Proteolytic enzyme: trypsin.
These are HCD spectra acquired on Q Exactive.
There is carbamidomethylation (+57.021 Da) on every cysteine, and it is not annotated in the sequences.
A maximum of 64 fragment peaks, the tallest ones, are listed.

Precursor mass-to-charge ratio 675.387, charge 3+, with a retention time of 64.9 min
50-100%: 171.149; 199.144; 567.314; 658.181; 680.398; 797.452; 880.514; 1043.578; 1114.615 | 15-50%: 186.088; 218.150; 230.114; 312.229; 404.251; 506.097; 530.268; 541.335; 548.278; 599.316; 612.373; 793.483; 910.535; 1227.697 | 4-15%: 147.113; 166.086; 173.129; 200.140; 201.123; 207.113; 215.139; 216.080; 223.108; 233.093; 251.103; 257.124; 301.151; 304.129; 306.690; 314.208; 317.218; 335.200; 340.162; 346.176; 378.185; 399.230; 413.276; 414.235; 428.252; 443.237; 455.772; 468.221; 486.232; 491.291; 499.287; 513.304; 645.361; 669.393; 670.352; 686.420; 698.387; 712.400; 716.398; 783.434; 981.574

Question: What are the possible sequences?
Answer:
* VLVTGAAGQIAYSLLYSVAK | firm

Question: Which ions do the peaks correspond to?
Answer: y9 = 1043.58 | y8 = 880.51 | y10 = 1114.62 | y6 = 680.40 | y5 = 567.31 | b9 = 797.45 | y4 = 404.25 | y7 = 793.48 | b7 = 612.37 | y2 = 218.15 | b3 = 312.23 | b10 = 910.54 | y11 = 1227.70 | int(GQ) = 186.09 | b6 = 541.34 | int(TGA) = 230.11 | y1 = 147.11 | y3 = 317.22 | b4 = 413.28 | int(TGAA) = 301.15 | int(AGQ) = 257.12 | int(YS-CO) = 223.11 | b11 = 981.57 | int(YS) = 251.10 | y2-NH3 = 201.12 | b8 = 669.39 | y2-H2O = 200.14 | int(YS-H2O) = 233.09 | int(LVT) = 314.21